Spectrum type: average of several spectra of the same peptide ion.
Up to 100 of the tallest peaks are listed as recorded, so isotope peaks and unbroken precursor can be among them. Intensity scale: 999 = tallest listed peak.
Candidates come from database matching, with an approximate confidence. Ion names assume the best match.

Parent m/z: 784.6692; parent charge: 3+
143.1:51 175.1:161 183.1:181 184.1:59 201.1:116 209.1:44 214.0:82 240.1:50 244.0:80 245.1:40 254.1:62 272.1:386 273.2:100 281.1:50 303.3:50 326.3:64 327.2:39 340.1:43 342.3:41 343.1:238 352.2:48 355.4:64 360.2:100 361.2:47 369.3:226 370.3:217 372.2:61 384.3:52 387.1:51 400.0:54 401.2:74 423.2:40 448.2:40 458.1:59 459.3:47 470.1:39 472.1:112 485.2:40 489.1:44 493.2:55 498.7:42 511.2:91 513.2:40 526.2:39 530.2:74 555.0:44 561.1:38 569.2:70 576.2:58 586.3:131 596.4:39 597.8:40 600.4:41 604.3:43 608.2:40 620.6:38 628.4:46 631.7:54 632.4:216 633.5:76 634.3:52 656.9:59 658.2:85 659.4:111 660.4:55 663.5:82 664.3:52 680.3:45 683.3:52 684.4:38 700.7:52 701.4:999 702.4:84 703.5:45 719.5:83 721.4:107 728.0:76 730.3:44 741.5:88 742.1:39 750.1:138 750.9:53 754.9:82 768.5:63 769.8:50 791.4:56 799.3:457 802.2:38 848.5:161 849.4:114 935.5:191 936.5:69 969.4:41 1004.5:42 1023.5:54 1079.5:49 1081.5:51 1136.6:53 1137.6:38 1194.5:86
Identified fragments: y1 = 175.1 | y3 = 303.3 | y4-NH3 = 343.1 | y4 = 360.2 | y6 = 576.2 | y7 = 663.5 | y9 = 791.4 | y10 = 848.5 | y11 = 935.5 | y11+i = 936.5 | y12-H2O = 1004.5 | y13 = 1079.5 | y14 = 1136.6 | y14+i = 1137.6
Interpretation: SAAAEDAAAAEGGSGGGSSGAGSSEGGAR
P(correct): 0.90
Other contenders: -
Modified residues: none
Bonds covered: 10 of 28

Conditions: Sample source (organism): Zea mays. Fragmentation: HCD. Expect fragment mass errors of up to 0.5 m/z.